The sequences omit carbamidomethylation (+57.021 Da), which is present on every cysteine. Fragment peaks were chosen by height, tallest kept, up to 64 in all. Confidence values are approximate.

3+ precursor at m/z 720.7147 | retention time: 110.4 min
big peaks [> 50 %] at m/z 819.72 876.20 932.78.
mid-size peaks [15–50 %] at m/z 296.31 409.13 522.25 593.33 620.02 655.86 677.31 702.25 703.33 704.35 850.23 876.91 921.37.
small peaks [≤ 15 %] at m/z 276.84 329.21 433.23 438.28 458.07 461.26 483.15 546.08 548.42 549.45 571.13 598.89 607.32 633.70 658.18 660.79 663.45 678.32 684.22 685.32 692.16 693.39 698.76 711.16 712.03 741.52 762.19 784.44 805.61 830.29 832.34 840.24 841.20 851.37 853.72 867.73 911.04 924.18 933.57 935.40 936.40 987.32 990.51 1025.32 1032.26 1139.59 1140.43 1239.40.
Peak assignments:
  296.31 y2
  409.13 y3
  522.25 y4
  593.33 y5
  850.23 y8
  921.37 y9
  461.26 y9++
  660.79 y13++
  483.15 b5
  840.24 b8
  1025.32 b10
  1140.43 b11
  571.13 b11++
  1239.40 b12
  655.86 b13++
  684.22 b14++
  784.44 b16++
  819.72 b17++
  876.20 b18++
  932.78 b19++
  990.51 b20++
  832.34 y8-H2O
  851.37 y8 M+1
Best match: ALINADELANDVAGAEALLDR[+6.0201] [0.99]
PTMs: a heavy SILAC label on R21
Molecular formula: C85[13C]6H152N26O34
Matched intensity: 58%
Bond coverage: 12 of 20
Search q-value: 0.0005
Organism: Mus musculus
Residues the ladder does not order: A1-A5, D6-L8, A9-N10, A15-E16

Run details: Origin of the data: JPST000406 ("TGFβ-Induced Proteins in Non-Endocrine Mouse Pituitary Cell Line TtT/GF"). Taxonomy: Mus musculus. The sample: strain: TtT/GF; material: cultured cells; silac mix: vehicle (light) and SB431542 TGFβ receptor I inhibitor (heavy); fraction: fraction 1. Digest: trypsin. The mass spectrometer used for acquisition was LTQ Orbitrap. Fragment tolerance: 0.5 m/z.